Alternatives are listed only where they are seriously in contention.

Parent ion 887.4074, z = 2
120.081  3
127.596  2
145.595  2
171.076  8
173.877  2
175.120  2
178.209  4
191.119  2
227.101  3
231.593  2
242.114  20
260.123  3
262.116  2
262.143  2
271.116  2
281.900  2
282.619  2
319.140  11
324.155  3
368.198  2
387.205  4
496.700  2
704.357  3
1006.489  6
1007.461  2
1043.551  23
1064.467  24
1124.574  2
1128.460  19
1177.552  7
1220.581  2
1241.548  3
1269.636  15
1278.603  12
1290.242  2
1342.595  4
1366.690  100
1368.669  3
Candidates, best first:
1) FNGLTIGQDEVDYM(ox)R (90%)
Elemental formula: C76H116N20O27S
Theoretical neutral mass: 1772.8039 Da
Precursor error: -2.1 ppm
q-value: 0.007
From protein: Multifunctional protein ADE2 (LOC113494584, A0A7E5VKG6)
Measured neutral mass: 1772.800 Da
Interpreted peaks: 175.12 is y1; 1128.46 is y9; 1241.55 is y10; 1342.60 is y11; 262.12 is b2; 319.14 is b3; 1064.47 is y9-CH4SO; 1177.55 is y10-CH4SO; 1278.60 is y11-CH4SO; 120.08 is immonium F

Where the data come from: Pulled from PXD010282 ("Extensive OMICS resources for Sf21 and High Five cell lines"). The study covers Spodoptera frugiperda and Trichoplusia ni. Conditions of this sample: strain: High Five; material: cells; extract: tryptic peptides, high pH reversed-phase prefractionated; method: MaxQuant Andromeda peak list, HCD FTMS. The peptides come from proteins digested with trypsin. Charge deconvolution was applied to those fragments whose charge was readable.